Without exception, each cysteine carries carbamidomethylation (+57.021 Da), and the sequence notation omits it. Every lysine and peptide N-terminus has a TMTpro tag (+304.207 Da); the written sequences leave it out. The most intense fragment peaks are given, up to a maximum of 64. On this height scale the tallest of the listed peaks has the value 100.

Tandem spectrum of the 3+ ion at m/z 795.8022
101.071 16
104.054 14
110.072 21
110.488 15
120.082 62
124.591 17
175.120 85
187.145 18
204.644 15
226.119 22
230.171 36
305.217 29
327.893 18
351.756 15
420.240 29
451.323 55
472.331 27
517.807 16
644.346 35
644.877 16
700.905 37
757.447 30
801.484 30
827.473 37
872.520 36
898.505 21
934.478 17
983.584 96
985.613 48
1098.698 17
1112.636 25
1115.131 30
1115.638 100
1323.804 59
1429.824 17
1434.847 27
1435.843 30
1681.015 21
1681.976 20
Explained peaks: 175.120 = y_1 +R, 472.331 = y_4 +LLA, 801.484 = y_7 +SIE, 872.520 = y_8 +A, 985.613 = y_9 +L, 1098.698 = y_10 +I, 1323.804 = y_12 +PQ, 1681.015 = y_15 +PLF, 983.584 = y_17^2+ +ER, 420.240 = b_1 +D, 644.346 = b_8^2+, 700.905 = b_9^2+ +I, 757.447 = b_10^2+ +L, 898.505 = b_5-NH3, 827.473 = b_12-H2O^2+, 226.119 = internal-PQ, 101.071 = imm Q, 120.082 = imm F, 305.217 = whole tag
Proposed peptide: DERPLFPQILASIELLAR, almost certain, 99%
Modified residues: only the fixed ones; Explained intensity: 59%; Measured neutral mass: 2384.385 Da

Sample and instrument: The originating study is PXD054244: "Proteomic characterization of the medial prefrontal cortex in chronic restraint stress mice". Organism(s): Mus musculus. Conditions of this sample: material: medial prefrontal cortex. enzyme=trypsin. Measured on Orbitrap Fusion Lumos.